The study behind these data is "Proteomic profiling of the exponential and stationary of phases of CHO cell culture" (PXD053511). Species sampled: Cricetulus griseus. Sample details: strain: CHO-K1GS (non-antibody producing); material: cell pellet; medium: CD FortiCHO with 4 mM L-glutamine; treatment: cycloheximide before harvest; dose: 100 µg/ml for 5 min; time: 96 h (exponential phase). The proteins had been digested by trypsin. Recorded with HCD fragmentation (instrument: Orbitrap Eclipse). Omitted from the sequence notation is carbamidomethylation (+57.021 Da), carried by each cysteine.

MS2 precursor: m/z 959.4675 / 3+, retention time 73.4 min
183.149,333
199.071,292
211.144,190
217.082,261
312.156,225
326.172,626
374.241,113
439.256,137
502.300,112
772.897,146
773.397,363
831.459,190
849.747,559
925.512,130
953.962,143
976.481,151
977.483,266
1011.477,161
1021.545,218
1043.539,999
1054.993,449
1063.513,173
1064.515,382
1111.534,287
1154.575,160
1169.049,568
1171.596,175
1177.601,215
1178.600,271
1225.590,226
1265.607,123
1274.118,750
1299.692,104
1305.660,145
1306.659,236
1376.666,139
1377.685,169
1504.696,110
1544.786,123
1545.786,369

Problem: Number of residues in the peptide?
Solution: Length: 25 residues.

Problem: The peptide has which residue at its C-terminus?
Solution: It is lysine (K).

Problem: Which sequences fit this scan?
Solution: ESLPLDLSDDQSNYKQPDSEIQNLK (0.99)

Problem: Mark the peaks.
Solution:
1043.539: y9
1274.118: y22^2+
326.172: PLD internal
1169.049: y20^2+
849.747: y22^3+
1054.993: y18^2+
183.149: LP-28 internal
199.071: b2-18
1111.534: y19^2+
217.082: b2
1225.590: y21^2+
312.156: b3-18
831.459: y7
211.144: LP internal
1171.596: y10
1011.477: y17^2+
1154.575: y10-17
953.962: y16^2+
439.256: LPLD internal
1265.607: y22-17^2+
374.241: y3
502.300: y4
1299.692: y11